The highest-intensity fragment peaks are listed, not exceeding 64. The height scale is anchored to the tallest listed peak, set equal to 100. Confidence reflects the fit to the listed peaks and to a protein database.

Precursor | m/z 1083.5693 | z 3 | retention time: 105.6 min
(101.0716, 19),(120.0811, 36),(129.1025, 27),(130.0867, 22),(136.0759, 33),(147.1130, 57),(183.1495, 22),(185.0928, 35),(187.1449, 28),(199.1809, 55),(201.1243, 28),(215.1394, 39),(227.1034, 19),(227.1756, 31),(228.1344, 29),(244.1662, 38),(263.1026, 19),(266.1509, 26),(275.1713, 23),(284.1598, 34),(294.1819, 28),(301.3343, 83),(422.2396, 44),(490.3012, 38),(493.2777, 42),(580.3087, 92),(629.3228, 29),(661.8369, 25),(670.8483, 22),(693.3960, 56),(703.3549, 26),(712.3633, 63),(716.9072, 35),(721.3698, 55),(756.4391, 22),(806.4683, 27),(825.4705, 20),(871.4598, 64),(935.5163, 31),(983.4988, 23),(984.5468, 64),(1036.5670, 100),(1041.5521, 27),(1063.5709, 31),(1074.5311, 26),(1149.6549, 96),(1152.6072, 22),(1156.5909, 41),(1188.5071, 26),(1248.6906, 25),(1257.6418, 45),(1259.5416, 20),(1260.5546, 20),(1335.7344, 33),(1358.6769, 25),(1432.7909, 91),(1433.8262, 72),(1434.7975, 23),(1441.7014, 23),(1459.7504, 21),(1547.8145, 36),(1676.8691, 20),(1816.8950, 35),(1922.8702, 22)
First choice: IITSRGQDLGDTTTLEDPSVITEILSAFQK, probability 99%
Mods: none | Share of listed intensity explained: 69% | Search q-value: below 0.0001 | Protein match: Acetyl-coenzyme A synthetase 2-like, mitochondrial (Acss1, Q99NB1) | Location: 644-673 | Measured neutral mass: 3247.686 Da | Order taken from the database: T3-Q7, S19-V20
Peak annotations:
| m/z | ion |
|---|---|
| 147.11 | y1+ |
| 275.17 | y2+ |
| 422.24 | y3+ |
| 493.28 | y4+ |
| 580.31 | y5+ |
| 693.40 | y6+ |
| 806.47 | y7+ |
| 935.52 | y8+ |
| 1036.57 | y9+ |
| 1149.65 | y10+ |
| 1335.73 | y12+ |
| 1432.79 | y13+ |
| 716.91 | y13++ |
| 1547.81 | y14+ |
| 1676.87 | y15+ |
| 227.18 | b2+ |
| 756.44 | b7+ |
| 871.46 | b8+ |
| 984.55 | b9+ |
| 1041.55 | b10+ |
| 1156.59 | b11+ |
| 1257.64 | b12+ |
| 629.32 | b12++ |
| 1358.68 | b13+ |
| 1459.75 | b14+ |
| 1816.90 | b17+ |
| 129.10 | y1-H2O+ |
| 130.09 | y1-NH3+ |
| 670.85 | b13-H2O++ |
| 1441.70 | b14-H2O+ |
| 721.37 | b14-H2O++ |
| 199.18 | a2+ |
| 185.09 | int PS |
| 187.14 | int IT-CO |
| 201.12 | int LS |
| 215.14 | int IT |
| 266.15 | int PSV-H2O |
| 284.16 | int PSV |
| 101.07 | immonium Q |
| 120.08 | immonium F |

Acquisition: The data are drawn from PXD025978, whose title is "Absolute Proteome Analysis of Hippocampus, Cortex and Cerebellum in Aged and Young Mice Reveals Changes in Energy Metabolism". Species of origin: Mus musculus. Protease used: trypsin. MS instrument: Q Exactive HF | fragmentation: HCD.